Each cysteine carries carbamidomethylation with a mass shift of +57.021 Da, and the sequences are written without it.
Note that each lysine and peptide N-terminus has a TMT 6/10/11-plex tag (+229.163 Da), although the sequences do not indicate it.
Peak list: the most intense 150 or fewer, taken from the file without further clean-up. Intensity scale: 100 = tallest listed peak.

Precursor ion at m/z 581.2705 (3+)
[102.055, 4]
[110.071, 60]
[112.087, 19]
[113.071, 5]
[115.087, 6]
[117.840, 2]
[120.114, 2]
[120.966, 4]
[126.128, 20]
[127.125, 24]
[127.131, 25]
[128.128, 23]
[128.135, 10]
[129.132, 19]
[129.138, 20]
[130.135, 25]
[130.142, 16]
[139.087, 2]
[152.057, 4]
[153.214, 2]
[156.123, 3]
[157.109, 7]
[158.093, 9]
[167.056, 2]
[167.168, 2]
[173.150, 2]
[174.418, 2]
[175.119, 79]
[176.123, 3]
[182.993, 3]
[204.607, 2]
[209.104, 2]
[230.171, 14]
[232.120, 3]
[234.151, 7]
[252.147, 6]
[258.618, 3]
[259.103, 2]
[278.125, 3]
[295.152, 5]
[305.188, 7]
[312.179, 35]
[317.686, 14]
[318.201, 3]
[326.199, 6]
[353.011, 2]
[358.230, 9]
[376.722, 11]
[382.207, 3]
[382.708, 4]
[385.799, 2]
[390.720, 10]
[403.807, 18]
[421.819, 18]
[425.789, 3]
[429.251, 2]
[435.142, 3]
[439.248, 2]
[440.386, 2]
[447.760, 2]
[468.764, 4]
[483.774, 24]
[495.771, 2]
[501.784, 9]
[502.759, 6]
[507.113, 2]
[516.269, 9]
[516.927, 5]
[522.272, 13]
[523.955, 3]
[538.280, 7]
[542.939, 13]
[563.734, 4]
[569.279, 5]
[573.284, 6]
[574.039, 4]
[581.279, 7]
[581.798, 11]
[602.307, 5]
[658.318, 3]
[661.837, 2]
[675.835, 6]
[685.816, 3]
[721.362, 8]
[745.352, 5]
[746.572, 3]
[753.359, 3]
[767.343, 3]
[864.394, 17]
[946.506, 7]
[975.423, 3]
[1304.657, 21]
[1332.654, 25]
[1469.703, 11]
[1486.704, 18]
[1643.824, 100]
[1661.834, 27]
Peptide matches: {"QHREPS[Phospho]EQEHR": 0.99}
Error: +0.0 ppm; Share of listed intensity explained: 53%; Bonds covered: 7 of 10; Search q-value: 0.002; Observed mass: 1740.790 Da; Order taken from the database: H2-R3, S6-E7, Q8-E9
Fragment annotation: y1+ = 175.119; y2+ = 312.179; y4+ = 569.279; b1+ = 358.230; b3++ = 326.199; b4++ = 390.720; b5++ = 439.248; y1-H2O+ = 157.109; y1-NH3+ = 158.093; y2-NH3+ = 295.152; y6-H3PO4+ = 767.343; y7-H3PO4+ = 864.394; b3-NH3++ = 317.686; b4-NH3++ = 382.207; b6-H3PO4+ = 946.506; b7-H3PO4++ = 538.280; b8-H3PO4++ = 602.307; b9-H3PO4+ = 1332.654; b10-H3PO4+ = 1469.703; imm. E = 102.055; imm. H = 110.071; imm. R-NH3 = 112.087; intact tag = 230.171; reporter = 126.128; reporter = 127.125; reporter = 127.131; reporter = 128.128; reporter = 128.135; reporter = 129.132; reporter = 129.138; reporter = 130.135; reporter = 130.142; y1+ M+1 = 176.123

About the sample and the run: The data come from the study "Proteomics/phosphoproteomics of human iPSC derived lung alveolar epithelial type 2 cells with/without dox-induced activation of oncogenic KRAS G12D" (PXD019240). Sample source (organism): Homo sapiens. Sample details: strain: iPSC line with NKX2-1 GFP and SFTPC tdTomato reporters; material: iPSC-derived alveolar epithelial type 2 cells; genotype: doxycycline-inducible KRAS G12D in AAVS1; extract: phosphopeptide enrichment; tmt mix: doxycycline vs vehicle. The digest was prepared with trypsin. The instrument used was Q Exactive HF-X. Processing: isotope clusters collapsed and converted to charge 1; other peaks left as measured.